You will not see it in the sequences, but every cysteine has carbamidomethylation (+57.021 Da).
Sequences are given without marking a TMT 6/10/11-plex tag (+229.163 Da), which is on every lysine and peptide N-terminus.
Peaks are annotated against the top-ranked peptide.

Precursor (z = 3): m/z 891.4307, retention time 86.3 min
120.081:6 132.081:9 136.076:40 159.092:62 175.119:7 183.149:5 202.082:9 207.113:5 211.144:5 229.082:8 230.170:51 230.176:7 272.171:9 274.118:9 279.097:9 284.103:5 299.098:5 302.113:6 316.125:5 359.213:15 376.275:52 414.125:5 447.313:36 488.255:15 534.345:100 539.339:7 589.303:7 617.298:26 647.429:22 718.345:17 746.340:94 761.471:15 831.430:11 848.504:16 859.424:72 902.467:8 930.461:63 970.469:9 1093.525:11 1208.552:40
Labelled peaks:
* 376.275 = y1
* 447.313 = y2
* 534.345 = y3
* 647.429 = y4
* 761.471 = y5
* 848.504 = y6
* 359.213 = b1
* 488.255 = b2
* 617.298 = b3
* 746.340 = b4
* 859.424 = b5
* 930.461 = b6
* 1093.525 = b7
* 1208.552 = b8
* 589.303 = a3
* 718.345 = a4
* 831.430 = a5
* 902.467 = a6
* 202.082 = int(NS)
* 274.118 = int(WS)
* 279.097 = int(YD)
* 302.113 = int(DW)
* 316.125 = int(NNS)
* 136.076 = immonium Y
* 159.092 = immonium W
* 230.170 = cleaved tag
Top hit: EEEELAYDWSDNNSNISAK
Estimated confidence: 99%
Also possible: none
Modified residues: only the fixed ones
Formula: C109[13C]8H176N26[15N]2O43
Precursor error: +1.8 ppm
Share of listed intensity explained: 90%
Bond coverage: 14 of 18
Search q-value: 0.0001
Protein: Microtubule-actin cross-linking factor 1, isoforms 1/2/3/4/5 (MACF1, Q9UPN3)

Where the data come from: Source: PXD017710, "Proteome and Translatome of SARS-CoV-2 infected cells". The biological material was derived from Homo sapiens. The proteins underwent trypsin digestion. MS/MS on Q Exactive HF, fragmentation by HCD.